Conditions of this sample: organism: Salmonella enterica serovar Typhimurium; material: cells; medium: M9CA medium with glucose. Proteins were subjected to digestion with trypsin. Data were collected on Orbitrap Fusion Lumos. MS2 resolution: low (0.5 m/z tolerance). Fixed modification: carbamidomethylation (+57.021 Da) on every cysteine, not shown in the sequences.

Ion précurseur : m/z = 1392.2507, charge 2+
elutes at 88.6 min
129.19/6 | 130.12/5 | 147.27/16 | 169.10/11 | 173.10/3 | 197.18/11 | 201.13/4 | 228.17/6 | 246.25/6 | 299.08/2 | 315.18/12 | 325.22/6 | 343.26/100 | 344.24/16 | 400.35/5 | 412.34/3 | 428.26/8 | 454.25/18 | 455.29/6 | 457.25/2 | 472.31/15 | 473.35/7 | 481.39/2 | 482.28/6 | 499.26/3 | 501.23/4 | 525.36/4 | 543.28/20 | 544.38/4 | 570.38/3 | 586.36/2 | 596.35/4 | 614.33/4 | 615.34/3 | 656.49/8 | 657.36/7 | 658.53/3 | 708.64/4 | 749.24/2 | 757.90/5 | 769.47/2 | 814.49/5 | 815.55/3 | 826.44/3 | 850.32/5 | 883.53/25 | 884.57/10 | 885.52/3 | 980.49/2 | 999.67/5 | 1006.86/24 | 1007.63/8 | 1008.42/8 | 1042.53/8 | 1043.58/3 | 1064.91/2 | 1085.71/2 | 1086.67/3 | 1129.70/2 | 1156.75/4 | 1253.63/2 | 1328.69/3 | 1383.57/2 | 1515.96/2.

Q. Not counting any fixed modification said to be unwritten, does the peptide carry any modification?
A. Nope.

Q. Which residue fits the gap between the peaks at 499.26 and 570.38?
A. Subtraction gives 71.12, which matches the residue mass of alanine (A) (71.04).

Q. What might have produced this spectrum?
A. SLNIAASDNRPLYVIASDGGLLAEPVK
Posterior probability: 0.99
Next best: n/a

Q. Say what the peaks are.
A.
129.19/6 [y1-H2O] | 130.12/5 [?] | 147.27/16 [y1] | 169.10/11 [?] | 173.10/3 [a2] | 197.18/11 [?] | 201.13/4 [b2] | 228.17/6 [y2-H2O] | 246.25/6 [y2] | 299.08/2 [?] | 315.18/12 [b3] | 325.22/6 [y3-H2O] | 343.26/100 [y3] | 344.24/16 [?] | 400.35/5 [a4] | 412.34/3 [?] | 428.26/8 [b4] | 454.25/18 [y4-H2O] | 455.29/6 [?] | 457.25/2 [?] | 472.31/15 [y4] | 473.35/7 [?] | 481.39/2 [b5-H2O] | 482.28/6 [b5-NH3] | 499.26/3 [b5] | 501.23/4 [?] | 525.36/4 [y5-H2O] | 543.28/20 [y5] | 544.38/4 [y5+i] | 570.38/3 [b6] | 586.36/2 [?] | 596.35/4 [?] | 614.33/4 [?] | 615.34/3 [?] | 656.49/8 [y6] | 657.36/7 [b7] | 658.53/3 [b7+i] | 708.64/4 [?] | 749.24/2 [?] | 757.90/5 [?] | 769.47/2 [y7] | 814.49/5 [?] | 815.55/3 [?] | 826.44/3 [y8] | 850.32/5 [?] | 883.53/25 [y9] | 884.57/10 [y9+i] | 885.52/3 [?] | 980.49/2 [y10-H2O] | 999.67/5 [?] | 1006.86/24 [y19^2] | 1007.63/8 [?] | 1008.42/8 [b20^2] | 1042.53/8 [b10] | 1043.58/3 [b10+i] | 1064.91/2 [?] | 1085.71/2 [y11] | 1086.67/3 [?] | 1129.70/2 [?] | 1156.75/4 [?] | 1253.63/2 [?] | 1328.69/3 [?] | 1383.57/2 [?] | 1515.96/2 [?].

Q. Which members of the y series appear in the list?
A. y1, y2, y3, y4, y5, y6, y7, y8, y9, y11 and y19.

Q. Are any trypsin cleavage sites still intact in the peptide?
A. Missed cleavages: none.